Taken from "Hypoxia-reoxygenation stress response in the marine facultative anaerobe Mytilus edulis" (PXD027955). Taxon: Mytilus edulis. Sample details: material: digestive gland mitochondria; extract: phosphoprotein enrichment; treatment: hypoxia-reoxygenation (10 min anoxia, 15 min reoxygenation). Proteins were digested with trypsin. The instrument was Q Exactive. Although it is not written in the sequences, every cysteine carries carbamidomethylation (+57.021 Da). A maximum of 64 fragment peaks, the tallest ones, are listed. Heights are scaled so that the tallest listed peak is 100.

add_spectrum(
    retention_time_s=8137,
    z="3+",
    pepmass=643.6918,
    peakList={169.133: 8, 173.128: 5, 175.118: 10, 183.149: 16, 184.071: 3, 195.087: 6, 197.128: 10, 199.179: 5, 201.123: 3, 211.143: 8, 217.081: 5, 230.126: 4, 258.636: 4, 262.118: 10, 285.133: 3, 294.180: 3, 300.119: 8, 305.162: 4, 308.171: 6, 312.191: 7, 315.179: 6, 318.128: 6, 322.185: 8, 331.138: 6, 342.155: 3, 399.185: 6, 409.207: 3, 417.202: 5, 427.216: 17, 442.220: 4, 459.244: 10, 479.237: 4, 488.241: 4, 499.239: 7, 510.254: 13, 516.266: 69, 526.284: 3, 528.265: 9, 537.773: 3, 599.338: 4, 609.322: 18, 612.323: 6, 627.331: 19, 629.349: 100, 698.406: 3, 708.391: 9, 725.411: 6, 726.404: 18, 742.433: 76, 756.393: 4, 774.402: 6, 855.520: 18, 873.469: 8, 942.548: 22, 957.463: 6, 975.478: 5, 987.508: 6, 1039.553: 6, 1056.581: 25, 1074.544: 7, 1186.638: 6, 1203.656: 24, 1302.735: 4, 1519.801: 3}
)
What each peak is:
175.118: y1
322.185: y2
459.244: y3
230.126: y3++
516.266: y4
258.636: y4++
629.349: y5
315.179: y5++
742.433: y6
855.520: y7
942.548: y8
1056.581: y9
1203.656: y10
1302.735: y11
197.128: b2
526.284: b5
627.331: b6
726.404: b7
873.469: b8
987.508: b9
1074.544: b10
305.162: y2-NH3
442.220: y3-NH3
499.239: y4-NH3
612.323: y5-NH3
725.411: y6-NH3
1186.638: y10-NH3
609.322: b6-H2O
708.391: b7-H2O
169.133: a2
599.338: a6
698.406: a7
173.128: TV-CO internal
183.149: PL-CO internal
195.087: GH internal
201.123: TV internal
211.143: PL internal
217.081: TD internal
262.118: FN internal
285.133: HF internal
294.180: PLT-H2O internal
300.119: TDT-H2O internal
308.171: IGH internal
312.191: PLT internal
318.128: TDT internal
342.155: GHF internal
427.216: PLTD internal
528.265: PLTDT internal
Call: VPLTDTVFNSLIIGHFR
Probability: 95%
Share of listed intensity explained: 89%
Cleavages seen: 13 of 16
Measured neutral mass: 1928.054 Da
Order not fixed by the main ion series: V1-P2, L3-D5